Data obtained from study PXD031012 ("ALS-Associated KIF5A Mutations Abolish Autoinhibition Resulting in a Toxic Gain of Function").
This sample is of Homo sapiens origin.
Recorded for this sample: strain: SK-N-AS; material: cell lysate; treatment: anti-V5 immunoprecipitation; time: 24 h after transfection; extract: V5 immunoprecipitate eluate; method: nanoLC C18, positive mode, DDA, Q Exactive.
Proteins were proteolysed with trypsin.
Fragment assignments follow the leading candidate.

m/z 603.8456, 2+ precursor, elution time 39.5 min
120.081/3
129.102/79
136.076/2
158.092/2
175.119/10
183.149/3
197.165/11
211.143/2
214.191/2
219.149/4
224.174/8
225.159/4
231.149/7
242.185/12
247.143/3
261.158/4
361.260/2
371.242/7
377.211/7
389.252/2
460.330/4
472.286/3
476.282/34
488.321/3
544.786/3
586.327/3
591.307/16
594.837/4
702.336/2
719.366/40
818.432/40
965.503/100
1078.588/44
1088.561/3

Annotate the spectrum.
- 120.081: imm(F)
- 158.092: y1-NH3
- 175.119: y1
- 214.191: a2
- 219.149: internal FV-CO
- 224.174: b2-H2O
- 225.159: b2-NH3
- 242.185: b2
- 247.143: internal FV
- 261.158: internal LF
- 361.260: a3
- 371.242: b3-H2O
- 377.211: y3
- 389.252: b3
- 460.330: a4
- 476.282: y4
- 488.321: b4
- 591.307: y5
- 594.837: parent-H2O++
- 702.336: y6-NH3
- 719.366: y6
- 818.432: y7
- 965.503: y8
- 1078.588: y9

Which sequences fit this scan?
* KLFVQDVTTR - confident, 99%

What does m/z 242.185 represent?
You are looking at b2 at m/z 242.185, which corresponds to the first 2 residues (KL), charge 1+.

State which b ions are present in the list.
b2, b3 and b4.